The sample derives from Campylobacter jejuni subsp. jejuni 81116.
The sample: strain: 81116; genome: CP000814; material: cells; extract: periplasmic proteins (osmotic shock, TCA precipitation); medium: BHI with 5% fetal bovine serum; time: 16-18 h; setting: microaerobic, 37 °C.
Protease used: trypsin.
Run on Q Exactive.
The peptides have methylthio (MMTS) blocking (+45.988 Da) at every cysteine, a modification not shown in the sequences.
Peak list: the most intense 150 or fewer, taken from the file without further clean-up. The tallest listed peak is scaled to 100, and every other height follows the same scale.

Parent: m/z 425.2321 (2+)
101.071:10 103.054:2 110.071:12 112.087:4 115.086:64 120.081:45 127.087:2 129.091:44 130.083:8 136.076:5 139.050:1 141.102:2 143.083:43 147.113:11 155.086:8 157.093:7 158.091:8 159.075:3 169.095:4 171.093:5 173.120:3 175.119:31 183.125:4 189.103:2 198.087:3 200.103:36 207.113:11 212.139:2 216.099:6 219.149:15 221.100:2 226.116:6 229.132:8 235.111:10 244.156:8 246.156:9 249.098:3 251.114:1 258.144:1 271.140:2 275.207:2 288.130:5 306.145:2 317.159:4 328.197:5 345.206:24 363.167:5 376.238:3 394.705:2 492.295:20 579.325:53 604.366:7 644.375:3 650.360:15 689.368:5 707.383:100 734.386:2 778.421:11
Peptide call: AAGASFVAR
Est. probability: 99%
Modifications: none | Theoretical neutral mass: 848.4505 Da | Precursor mass error: -0.9 ppm | Matched intensity: 66% | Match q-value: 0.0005 | Measured neutral mass: 848.450 Da | Stretches of unproven order: F6-V7
Peaks accounted for: 707.383 (y_7) | 115.086 (a_2) | 579.325 (y_5) | 120.081 (imm F) | 143.083 (b_2) | 200.103 (b_3) | 175.119 (y_1) | 492.295 (y_4) | 650.360 (y_6) | 778.421 (y_8) | 246.156 (y_2) | 229.132 (y_2-NH3) | 158.091 (y_1-NH3) | 216.099 (int GAS) | 689.368 (y_7-H2O) | 363.167 (int GASF) | 328.197 (y_3-NH3) | 112.087 (imm R-NH3) | 198.087 (int GAS-H2O) | 159.075 (int AS) | 271.140 (b_4) | 306.145 (int ASF)